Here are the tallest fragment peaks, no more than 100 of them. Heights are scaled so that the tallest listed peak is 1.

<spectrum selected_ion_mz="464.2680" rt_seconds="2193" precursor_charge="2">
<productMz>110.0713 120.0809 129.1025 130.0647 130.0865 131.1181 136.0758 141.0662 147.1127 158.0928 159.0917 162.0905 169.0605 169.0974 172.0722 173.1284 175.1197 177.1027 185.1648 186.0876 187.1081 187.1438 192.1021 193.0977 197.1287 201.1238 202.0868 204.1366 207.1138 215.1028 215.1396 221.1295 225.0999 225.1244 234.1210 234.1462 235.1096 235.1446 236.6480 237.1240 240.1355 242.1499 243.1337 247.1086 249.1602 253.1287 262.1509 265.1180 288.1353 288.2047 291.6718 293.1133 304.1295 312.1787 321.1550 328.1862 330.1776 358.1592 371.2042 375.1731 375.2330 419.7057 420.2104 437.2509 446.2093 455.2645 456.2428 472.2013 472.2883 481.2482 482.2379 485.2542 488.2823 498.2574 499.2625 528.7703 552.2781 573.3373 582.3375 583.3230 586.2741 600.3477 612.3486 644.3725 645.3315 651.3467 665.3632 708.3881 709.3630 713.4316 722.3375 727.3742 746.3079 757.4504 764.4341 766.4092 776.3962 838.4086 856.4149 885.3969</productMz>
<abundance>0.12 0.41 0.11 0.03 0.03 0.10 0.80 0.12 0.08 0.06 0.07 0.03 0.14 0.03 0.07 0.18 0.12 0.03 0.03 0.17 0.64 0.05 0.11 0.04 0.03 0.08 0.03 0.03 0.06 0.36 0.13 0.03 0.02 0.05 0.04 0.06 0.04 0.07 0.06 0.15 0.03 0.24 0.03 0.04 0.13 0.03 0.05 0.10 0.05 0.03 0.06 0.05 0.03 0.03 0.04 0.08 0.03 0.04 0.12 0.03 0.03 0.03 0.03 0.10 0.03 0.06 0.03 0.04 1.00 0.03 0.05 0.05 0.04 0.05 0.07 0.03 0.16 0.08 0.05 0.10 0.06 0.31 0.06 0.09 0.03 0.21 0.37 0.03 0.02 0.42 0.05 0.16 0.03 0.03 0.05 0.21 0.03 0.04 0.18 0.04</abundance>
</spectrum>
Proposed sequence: DVLQPLSR
Reliability: very high
Modifications: none
Monoisotopic mass: 926.5185 Da
Bonds covered: 6 of 7
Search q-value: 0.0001
Stretches of unproven order: D1-V2
Labelled peaks: y1 175.1197 | y2 262.1509 | y3 375.2330 | y4 472.2883 | y4 2+ 236.6480 | y5 600.3477 | y6 713.4316 | b2 215.1028 | b3 328.1862 | b4 456.2428 | y1-NH3 158.0928 | y5-H2O 582.3375 | y5-NH3 583.3230 | y5-H2O 2+ 291.6718 | a2 187.1081 | prec-H2O 2+ 455.2645
Another precursor seems to contribute: ANFSLEDIQHSK/3 at m/z 463.57, with y1 147.1127 | b2 186.0876 | y2 234.1462 | y3 371.2042 | y4 499.2625 | y5 612.3486 | y6 727.3742 | y7 856.4149

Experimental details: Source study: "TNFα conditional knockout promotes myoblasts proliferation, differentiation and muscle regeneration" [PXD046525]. The sample originates from Mus musculus. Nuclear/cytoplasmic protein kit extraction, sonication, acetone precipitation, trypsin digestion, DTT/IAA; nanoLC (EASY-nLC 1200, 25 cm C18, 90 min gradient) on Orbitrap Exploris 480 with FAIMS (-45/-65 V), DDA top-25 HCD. Experimental condition: material: primary myoblasts; genotype: floxed control (Tnf flox); time: 2 days differentiation; extract: cytoplasmic protein fraction. The protein sample was treated with trypsin for digestion. Instrument: Orbitrap Exploris 480, HCD.